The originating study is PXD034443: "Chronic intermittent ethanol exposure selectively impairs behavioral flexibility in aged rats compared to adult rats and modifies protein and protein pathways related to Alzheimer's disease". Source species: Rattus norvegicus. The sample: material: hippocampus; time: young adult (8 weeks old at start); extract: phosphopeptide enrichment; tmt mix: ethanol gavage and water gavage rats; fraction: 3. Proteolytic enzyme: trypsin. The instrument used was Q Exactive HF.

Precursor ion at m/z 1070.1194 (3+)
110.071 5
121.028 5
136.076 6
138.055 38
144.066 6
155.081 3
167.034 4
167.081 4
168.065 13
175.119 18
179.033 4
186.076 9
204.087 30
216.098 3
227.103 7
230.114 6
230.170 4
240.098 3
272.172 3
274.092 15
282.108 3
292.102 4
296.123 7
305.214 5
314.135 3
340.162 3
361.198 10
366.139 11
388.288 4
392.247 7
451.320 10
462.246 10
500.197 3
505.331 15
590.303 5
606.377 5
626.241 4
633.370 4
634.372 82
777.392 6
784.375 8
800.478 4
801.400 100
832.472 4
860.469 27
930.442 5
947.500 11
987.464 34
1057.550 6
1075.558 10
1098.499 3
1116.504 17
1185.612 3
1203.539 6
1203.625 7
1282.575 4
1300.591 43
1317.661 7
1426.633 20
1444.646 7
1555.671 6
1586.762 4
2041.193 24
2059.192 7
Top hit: [+304.2071]-SLEPESQQNS[+79.9663]AEGS[+79.9663]PSEGEPNQTWR [very strong]
Mods: a TMTpro tag on the N-terminus, phosphorylation on S10 and phosphorylation on S14
Calculated mass: 3207.3356 Da
Mass error: +0.3 ppm
Matched intensity: 68%
Organism: Rattus norvegicus
Neutral mass: 3207.336 Da
Identified fragments: 175.12: y1 | 361.20: y2 | 462.25: y3 | 590.30: y4 | 801.40: y6 | 930.44: y7 | 987.46: y8 | 1116.50: y9 | 1203.54: y10 | 1300.59: y11 | 392.25: b1 | 505.33: b2 | 634.37: b3 | 860.47: b5 | 947.50: b6 | 1075.56: b7 | 1203.63: b8 | 1317.66: b9 | 784.38: y6-NH3 | 1098.50: y9-H2O | 1282.58: y11-H2O | 1426.63: y13-H3PO4 | 1057.55: b7-H2O | 1185.61: b8-H2O | 1586.76: b12-H3PO4 | 606.38: a3 | 832.47: a5 | 216.10: int(SQ) | 227.10: int(EP) | 230.11: int(QT) | 296.12: int(PES-H2O) | 314.14: int(PES) | 340.16: int(PNQ) | 500.20: int(PSEGE) | 305.21: whole tag